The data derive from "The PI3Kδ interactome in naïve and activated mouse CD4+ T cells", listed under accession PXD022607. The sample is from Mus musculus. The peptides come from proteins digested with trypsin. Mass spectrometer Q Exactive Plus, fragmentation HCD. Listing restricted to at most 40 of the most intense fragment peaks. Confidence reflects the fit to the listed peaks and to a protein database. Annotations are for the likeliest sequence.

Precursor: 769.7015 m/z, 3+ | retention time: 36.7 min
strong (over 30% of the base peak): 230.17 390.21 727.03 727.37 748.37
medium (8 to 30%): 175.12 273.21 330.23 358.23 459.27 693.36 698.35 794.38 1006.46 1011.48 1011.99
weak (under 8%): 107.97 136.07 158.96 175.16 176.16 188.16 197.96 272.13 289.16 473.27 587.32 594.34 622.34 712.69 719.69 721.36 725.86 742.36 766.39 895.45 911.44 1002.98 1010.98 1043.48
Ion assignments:
136.07: Y immonium
175.12: y1
230.17: whole tag
272.13: y2-NH3
289.16: y2
330.23: a1
358.23: b1
390.21: y3
459.27: b2
594.34: a3
622.34: b3
748.37: precursor-CH4SO^3
766.39: a5
794.38: b5
1006.46: b7-CH4SO
Putative peptide: [TMT6plex]-QTYGDM[Oxidation]EVEM[Oxidation]K[TMT6plex]DTNR (confidence 99%)
Formula: C89[13C]8H157N23[15N]2O35S2 | Theoretical neutral mass: 2306.0924 Da | Mass error: -4.2 ppm | Intensity explained: 42% | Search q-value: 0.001 | Observed mass: 2306.083 Da